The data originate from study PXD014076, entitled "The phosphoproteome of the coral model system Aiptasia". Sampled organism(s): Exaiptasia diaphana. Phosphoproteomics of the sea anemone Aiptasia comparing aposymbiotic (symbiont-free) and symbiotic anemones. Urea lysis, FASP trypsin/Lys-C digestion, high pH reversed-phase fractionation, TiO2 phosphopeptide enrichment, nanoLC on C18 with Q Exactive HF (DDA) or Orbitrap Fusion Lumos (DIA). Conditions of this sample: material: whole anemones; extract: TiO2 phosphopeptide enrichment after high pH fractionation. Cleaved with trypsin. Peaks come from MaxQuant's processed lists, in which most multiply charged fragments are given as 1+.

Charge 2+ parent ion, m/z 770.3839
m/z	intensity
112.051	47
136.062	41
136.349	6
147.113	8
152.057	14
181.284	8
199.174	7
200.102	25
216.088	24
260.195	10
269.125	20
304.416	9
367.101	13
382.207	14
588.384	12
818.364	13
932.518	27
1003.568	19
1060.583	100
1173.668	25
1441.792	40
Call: AQS[+79.9663]LGANVMQTVLK
Probability correct: 0.99
Modifications: phosphorylation on S3; Molecular formula: C62H111N18O23PS; Cleavages seen: 8 of 13; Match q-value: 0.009; Source protein: Uncharacterized protein (A0A913XVB8); Location: 327-340; Protein's organism: Exaiptasia diaphana; Stretches of unproven order: A1-Q2, N7-M9, Q10-V12
Ions assigned: {"147.113": "y1", "200.102": "b2", "260.195": "y2", "269.125": "b3-H3PO4", "367.101": "b3", "382.207": "b4-H3PO4", "588.384": "y5", "932.518": "y8", "1003.568": "y9", "1060.583": "y10", "1173.668": "y11"}